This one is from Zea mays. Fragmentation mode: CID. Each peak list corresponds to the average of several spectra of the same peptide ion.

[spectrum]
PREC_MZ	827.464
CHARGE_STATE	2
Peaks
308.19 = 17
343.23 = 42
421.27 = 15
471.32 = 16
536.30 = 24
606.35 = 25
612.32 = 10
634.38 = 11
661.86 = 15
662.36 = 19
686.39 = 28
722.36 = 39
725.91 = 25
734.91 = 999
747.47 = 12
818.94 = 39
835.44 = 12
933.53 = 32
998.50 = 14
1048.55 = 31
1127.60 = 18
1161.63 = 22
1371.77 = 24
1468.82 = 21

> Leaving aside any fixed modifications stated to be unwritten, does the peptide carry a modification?
No, none to report.

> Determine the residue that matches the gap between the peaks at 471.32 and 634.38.
The spacing comes out at 163.06. That corresponds to tyrosine (Y), residue mass 163.06.

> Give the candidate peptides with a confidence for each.
GQPPIIDGELYKPVK [very strong, 99%]

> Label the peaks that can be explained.
734.91 = y13++; 343.23 = y3; 818.94 = precursor-NH3++; 933.53 = y8; 1048.55 = y9; 686.39 = y12++; 725.91 = y13-H2O++; 606.35 = b6; 536.30 = int(PPIID); 1371.77 = y12; 1161.63 = y10; 1468.82 = y13; 308.19 = int(PPI); 471.32 = y4; 421.27 = int(PPII); 747.47 = y6; 634.38 = y5

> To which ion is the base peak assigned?
At m/z 734.91: y13++, corresponding to the last 13 residues (PPIIDGELYKPVK), charge 2+.

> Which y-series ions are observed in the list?
y3, y4, y5, y6, y8, y9, y10, y12 and y13.

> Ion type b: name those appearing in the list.
b6.